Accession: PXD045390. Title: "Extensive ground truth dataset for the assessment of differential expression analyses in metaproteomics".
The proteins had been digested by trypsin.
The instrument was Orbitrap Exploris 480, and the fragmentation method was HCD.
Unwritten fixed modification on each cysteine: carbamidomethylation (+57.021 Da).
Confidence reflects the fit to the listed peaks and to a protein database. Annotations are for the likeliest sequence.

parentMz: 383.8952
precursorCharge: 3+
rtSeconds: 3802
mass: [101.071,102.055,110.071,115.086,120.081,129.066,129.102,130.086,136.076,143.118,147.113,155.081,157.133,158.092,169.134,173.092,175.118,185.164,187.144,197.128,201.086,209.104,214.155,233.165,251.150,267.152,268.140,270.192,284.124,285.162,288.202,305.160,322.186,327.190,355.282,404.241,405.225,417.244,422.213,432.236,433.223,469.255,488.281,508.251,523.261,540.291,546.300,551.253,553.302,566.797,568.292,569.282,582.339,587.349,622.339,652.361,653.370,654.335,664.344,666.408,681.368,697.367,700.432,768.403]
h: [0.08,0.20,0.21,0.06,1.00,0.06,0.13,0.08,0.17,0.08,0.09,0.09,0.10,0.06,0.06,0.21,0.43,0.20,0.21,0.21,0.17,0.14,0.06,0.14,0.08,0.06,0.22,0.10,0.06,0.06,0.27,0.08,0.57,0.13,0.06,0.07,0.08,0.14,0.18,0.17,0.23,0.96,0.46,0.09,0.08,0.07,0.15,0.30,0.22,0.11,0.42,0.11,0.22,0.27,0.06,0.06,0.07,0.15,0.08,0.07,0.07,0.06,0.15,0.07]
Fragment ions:
ion	m/z
y1	175.12
y2	288.20
y3	417.24
y4	488.28
y5	587.35
y6	700.43
y1-NH3	158.09
y2-H2O	270.19
b4-H2O	432.24
b5-NH3	546.30
a1	101.07
a2	214.16
immonium E	102.06
immonium H	110.07
Hits:
#1 QIAHLVAELR (99%)
Modifications: none | Molecular formula: C51H88N16O14 | Theoretical neutral mass: 1148.6666 Da | Backbone bonds with an ion: 6 of 9 | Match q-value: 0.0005
Looks chimeric with: QRPGELFFR, charge 3, m/z 383.88; its peaks: y2 322.19, y3 469.26, y4 582.34, b6 681.37, y6 768.40